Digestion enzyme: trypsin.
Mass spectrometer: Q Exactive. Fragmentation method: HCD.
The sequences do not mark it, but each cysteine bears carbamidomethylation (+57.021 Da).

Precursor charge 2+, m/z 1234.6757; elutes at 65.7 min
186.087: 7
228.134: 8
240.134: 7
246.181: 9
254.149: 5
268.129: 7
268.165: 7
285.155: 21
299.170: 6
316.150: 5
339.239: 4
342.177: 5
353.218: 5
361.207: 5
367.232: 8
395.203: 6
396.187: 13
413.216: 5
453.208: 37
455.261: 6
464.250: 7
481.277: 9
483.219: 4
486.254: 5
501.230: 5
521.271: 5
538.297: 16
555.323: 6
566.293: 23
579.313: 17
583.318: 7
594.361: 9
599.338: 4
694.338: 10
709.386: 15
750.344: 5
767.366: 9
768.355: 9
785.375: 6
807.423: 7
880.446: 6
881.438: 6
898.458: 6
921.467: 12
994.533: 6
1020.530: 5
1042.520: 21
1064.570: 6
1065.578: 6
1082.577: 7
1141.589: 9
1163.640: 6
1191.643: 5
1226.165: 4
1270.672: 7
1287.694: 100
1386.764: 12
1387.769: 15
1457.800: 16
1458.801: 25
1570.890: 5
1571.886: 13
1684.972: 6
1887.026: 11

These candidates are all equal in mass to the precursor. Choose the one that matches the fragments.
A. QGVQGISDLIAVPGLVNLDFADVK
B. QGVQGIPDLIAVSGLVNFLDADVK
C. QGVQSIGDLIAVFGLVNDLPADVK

(A)

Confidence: confident
Identified fragments:
b2 186.087
int. VQ 228.134
y2 246.181
int. VPG 254.149
b3-NH3 268.129
int. AVP 268.165
b3 285.155
int. QGI 299.170
int. ISD 316.150
int. GVQG 342.177
y3 361.207
int. VPGL 367.232
b4-H2O 395.203
b4-NH3 396.187
b4 413.216
b5-NH3 453.208
int. PGLVN 481.277
a6 555.323
b6-NH3 566.293
y5 579.313
b6 583.318
int. PGLVNL 594.361
y6 694.338
b8-H2O 767.366
b8-NH3 768.355
b8 785.375
y7 807.423
b9-H2O 880.446
b9-NH3 881.438
b9 898.458
y8 921.467
y9 1020.530
b11-H2O 1064.570
b11-H2O 13C 1065.578
b11 1082.577
b12-H2O 1163.640
prec-NH3++ 1226.165
y12-NH3 1270.672
y12 1287.694
y13 1386.764
y13 13C 1387.769
y14 1457.800
y14 13C 1458.801
y15 1570.890